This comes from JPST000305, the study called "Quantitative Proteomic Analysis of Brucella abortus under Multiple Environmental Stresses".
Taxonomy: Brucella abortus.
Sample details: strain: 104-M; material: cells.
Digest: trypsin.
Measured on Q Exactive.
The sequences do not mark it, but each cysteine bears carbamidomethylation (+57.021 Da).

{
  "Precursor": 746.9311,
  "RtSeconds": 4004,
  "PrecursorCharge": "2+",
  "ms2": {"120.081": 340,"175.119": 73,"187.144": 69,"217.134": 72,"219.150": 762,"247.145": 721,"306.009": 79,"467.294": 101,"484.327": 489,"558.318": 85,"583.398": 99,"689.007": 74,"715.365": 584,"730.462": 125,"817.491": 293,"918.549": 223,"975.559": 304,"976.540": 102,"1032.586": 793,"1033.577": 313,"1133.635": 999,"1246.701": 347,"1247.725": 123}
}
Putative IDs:
- VFLTGGTSFVPVIR - almost certain
Chemical formula: C71H113N17O18; Calculated monoisotopic mass: 1491.8449 Da; Precursor mass error: +1.8 ppm; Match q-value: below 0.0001; Source protein: Heat shock protein, Hsp70 family (BruAb1_0402, Q57EY5); Residues: 386-399; Measured neutral mass: 1491.848 Da; Residues the ladder does not order: V1-F2, P11-I13
Matched peaks:
ion	m/z
immonium F	120.081
y1	175.119
a2	219.150
b2	247.145
y4-NH3	467.294
y4	484.327
y11-H2O 2+	558.318
y5	583.398
y6	730.462
y7	817.491
y8	918.549
y9	975.559
y10	1032.586
y11	1133.635
y12	1246.701